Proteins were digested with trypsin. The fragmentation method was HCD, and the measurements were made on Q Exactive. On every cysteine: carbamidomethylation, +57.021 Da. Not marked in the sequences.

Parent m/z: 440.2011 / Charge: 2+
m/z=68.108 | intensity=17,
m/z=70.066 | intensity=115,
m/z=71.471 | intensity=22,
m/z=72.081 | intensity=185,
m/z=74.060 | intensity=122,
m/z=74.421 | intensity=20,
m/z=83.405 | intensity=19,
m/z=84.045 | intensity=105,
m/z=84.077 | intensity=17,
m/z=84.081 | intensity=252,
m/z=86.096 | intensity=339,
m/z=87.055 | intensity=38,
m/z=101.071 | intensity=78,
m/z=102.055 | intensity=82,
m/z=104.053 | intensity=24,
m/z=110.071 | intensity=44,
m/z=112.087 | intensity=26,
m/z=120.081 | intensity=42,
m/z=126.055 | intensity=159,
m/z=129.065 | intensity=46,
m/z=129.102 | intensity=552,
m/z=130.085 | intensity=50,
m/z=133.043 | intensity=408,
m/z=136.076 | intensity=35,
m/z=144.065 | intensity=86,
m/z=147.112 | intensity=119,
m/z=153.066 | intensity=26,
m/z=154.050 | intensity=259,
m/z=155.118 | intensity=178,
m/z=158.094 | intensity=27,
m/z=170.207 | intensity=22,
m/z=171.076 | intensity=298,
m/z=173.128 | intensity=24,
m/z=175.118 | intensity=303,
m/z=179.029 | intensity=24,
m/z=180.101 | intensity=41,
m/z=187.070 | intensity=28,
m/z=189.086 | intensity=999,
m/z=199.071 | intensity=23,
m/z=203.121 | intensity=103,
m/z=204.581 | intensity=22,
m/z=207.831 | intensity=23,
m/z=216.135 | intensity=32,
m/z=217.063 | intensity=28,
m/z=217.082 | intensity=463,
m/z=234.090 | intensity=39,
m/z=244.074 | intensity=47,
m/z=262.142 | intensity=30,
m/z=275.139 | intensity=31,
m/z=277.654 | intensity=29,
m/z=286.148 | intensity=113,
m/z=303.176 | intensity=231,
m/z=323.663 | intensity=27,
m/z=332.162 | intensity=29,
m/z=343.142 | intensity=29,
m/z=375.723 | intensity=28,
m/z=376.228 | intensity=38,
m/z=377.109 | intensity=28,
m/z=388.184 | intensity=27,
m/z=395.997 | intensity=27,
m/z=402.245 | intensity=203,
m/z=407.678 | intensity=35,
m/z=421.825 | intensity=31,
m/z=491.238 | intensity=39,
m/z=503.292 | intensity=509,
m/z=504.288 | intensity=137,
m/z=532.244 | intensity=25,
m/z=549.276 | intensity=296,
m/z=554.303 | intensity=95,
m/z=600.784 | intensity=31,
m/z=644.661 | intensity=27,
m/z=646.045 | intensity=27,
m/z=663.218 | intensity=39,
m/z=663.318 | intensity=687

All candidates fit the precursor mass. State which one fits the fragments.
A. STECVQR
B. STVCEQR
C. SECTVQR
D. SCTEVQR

C, sequence SECTVQR.

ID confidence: confident
Marked peaks: Imm-V 72.081, Imm-T 74.060, Imm-E-18 84.045, Imm-Q 101.071, Imm-E 102.055, Imm-R-17 112.087, Imm-C(cam) 133.043, y1-17 158.094, y1 175.118, a2 189.086, b2-18 199.071, b2 217.082, y2-17 286.148, y2 303.176, y5^2+ 332.162, b3 377.109, y3 402.245, y4 503.292, y5 663.318